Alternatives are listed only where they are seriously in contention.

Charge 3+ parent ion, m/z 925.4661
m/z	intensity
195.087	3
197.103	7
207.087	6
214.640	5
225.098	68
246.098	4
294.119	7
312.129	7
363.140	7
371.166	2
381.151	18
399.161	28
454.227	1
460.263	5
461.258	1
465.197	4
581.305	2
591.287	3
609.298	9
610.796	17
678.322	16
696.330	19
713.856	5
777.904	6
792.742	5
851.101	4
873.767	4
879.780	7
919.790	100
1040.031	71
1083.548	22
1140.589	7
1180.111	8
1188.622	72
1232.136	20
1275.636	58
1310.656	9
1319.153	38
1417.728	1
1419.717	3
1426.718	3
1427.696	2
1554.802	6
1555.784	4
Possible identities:
#1 HSSSPLSPGGPTHLAKPTATSSSERER	0.90
Elemental formula: C115H188N38O42
Theoretical neutral mass: 2773.3743 Da
Mass error: +0.8 ppm
Matched intensity: 92%
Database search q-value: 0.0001
Protein's organism: Mus musculus
Neutral mass: 2773.376 Da
Residues the ladder does not order: P5-L6, P8-L14, P17-E24, R25-R27
Peak labels: y3 (460.263), y11^2 (610.796), y13 (1419.717), y20^2 (1040.031), y21^2 (1083.548), y23^2 (1188.622), y24^2 (1232.136), y25^2 (1275.636), y26^2 (1319.153), y26^3 (879.780), b2 (225.098), b3 (312.129), b4 (399.161), b6 (609.298), b7 (696.330), b15 (1426.718), b15^2 (713.856), b16 (1554.802), b16^2 (777.904), y23-NH3^2 (1180.111), y26-NH3^2 (1310.656), b2-H2O (207.087), b3-H2O (294.119), b4-H2O (381.151), b6-H2O (591.287), b7-H2O (678.322), a2 (197.103), a4 (371.166), a6 (581.305), precursor-NH3^3 (919.790)

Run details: Source species: Mus musculus. Recorded for this sample: material: nuclear extract; extract: GFP-trap immunoprecipitate. Enzyme: trypsin. Mass spectrometer Q Exactive HF-X, fragmentation HCD.